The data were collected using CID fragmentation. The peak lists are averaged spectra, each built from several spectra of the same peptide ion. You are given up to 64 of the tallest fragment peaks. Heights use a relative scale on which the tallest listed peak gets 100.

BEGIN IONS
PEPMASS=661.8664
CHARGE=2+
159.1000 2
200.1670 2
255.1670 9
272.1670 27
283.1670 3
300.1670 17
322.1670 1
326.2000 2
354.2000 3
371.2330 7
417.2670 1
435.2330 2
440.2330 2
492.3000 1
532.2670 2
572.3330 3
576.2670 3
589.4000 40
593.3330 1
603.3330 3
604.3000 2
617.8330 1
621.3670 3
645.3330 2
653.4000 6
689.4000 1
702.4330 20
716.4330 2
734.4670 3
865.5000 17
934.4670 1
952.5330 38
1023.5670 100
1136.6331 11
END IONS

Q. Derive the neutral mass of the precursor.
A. 1321.718 Da, found by subtracting 1.00728 from the m/z and multiplying the difference by 2.

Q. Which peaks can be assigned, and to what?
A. y(4) = 492.3000 | y(6) = 702.4330 | y(7) = 865.5000 | y(8) = 952.5330 | y(9) = 1023.5670 | y(10) = 1136.6331 | b(2) = 300.1670 | y(3)-H2O = 417.2670 | y(5)-NH3 = 572.3330 | b(4)-H2O = 440.2330 | internal-LAS = 272.1670 | internal-LASY = 435.2330

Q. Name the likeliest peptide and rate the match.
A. WLASYLPGFLR
Estimated confidence: high